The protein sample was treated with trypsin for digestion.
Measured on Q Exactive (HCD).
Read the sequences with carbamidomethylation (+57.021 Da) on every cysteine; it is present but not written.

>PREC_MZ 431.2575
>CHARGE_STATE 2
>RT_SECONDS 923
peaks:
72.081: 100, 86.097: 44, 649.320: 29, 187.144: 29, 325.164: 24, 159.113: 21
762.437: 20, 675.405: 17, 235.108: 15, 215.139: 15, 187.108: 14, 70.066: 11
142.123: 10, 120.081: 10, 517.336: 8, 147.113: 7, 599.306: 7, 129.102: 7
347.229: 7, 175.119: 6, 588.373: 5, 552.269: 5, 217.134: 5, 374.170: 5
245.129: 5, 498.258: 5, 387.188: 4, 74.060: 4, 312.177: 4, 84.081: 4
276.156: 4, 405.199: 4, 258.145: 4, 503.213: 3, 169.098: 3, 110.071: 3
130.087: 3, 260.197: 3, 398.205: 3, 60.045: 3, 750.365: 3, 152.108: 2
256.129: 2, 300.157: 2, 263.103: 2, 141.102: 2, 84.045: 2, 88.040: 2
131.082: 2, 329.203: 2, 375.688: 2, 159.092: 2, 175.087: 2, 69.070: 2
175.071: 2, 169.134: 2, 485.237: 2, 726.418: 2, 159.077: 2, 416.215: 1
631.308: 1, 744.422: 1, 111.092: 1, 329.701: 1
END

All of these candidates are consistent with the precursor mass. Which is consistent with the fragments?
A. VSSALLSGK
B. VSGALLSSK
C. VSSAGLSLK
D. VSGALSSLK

Choice C, VSSAGLSLK.

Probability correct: 0.99
Fragment ions:
| m/z | ion |
|---|---|
| 147.113 | y1 |
| 260.197 | y2 |
| 347.229 | y3 |
| 517.336 | y5 |
| 588.373 | y6 |
| 675.405 | y7 |
| 762.437 | y8 |
| 187.108 | b2 |
| 129.102 | y1-H2O |
| 130.087 | y1-NH3 |
| 329.203 | y7-H2O^2 |
| 744.422 | y8-H2O |
| 169.098 | b2-H2O |
| 256.129 | b3-H2O |
| 159.113 | a2 |
| 131.082 | SA-CO internal |
| 159.077 | SA internal |
| 175.071 | SS internal |
| 258.145 | GLS internal |
| 60.045 | S immonium |
| 72.081 | V immonium |
| 84.081 | K-NH3 immonium |
| 86.097 | L/I immonium |